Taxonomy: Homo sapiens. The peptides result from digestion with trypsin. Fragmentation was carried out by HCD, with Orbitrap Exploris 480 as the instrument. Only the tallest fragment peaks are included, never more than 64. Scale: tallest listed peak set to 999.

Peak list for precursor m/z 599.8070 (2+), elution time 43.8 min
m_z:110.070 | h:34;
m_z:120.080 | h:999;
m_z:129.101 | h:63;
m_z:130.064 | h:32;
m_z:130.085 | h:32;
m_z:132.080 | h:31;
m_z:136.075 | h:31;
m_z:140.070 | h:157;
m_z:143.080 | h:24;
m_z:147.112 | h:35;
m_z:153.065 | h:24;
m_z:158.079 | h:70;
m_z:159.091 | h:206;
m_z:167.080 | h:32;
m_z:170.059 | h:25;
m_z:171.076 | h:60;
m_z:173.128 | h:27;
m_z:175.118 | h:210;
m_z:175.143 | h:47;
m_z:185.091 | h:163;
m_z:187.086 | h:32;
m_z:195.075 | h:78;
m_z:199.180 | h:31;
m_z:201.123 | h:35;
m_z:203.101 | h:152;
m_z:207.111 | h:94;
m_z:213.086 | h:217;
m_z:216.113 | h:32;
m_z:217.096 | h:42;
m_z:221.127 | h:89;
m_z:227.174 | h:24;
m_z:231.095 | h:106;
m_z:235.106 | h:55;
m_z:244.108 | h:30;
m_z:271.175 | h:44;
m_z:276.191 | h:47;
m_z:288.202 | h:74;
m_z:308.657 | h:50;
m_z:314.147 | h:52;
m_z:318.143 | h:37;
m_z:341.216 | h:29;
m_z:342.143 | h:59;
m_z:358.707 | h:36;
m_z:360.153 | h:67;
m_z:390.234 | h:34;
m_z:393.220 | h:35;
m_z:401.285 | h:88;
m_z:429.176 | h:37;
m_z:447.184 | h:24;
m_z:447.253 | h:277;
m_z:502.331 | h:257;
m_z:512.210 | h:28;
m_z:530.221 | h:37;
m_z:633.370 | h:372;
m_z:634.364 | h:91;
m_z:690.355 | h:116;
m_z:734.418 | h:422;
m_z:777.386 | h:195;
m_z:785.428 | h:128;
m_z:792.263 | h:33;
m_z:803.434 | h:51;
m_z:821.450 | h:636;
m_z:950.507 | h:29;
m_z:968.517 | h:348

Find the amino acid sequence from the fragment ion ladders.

Precursor neutral mass is 1197.599 Da (m/z 599.8070, charge state 2+).

The y ions, taken from the C-terminus, build up from water plus a proton (19.018):
y1 175.118: +156.100 = R
y2 288.202: +113.084 = L/I
y3 401.285: +113.083 = L/I
y4 502.331: +101.046 = T
y5 633.370: +131.039 = M
y6 734.418: +101.048 = T
y7 821.450: +87.032 = S
y8 968.517: +147.067 = F
End of the y ladder to MH+: 230.09 = a gap that could be E + T, or M + V

From these steps alone: <230.09>FSTMTLLR. I and L are not distinguished.

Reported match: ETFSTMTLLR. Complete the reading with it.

Gap 230.09 -> ET (230.090)
Total: 1197.606 Da calculated, 1197.599 Da from the precursor.

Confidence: 99%
Annotated peaks:
| m/z | ion |
|---|---|
| 120.080 | immonium F |
| 175.118 | y1 |
| 199.180 | internal LL-CO |
| 203.101 | a2 |
| 207.111 | internal FS-CO |
| 213.086 | b2-H2O |
| 217.096 | internal FS-H2O |
| 227.174 | internal LL |
| 231.095 | b2 |
| 235.106 | internal FS |
| 271.175 | y2-NH3 |
| 288.202 | y2 |
| 358.707 | y6-H2O²⁺ |
| 360.153 | b3-H2O |
| 401.285 | y3 |
| 447.184 | b4-H2O |
| 502.331 | y4 |
| 633.370 | y5 |
| 734.418 | y6 |
| 803.434 | y7-H2O |
| 821.450 | y7 |
| 950.507 | y8-H2O |
| 968.517 | y8 |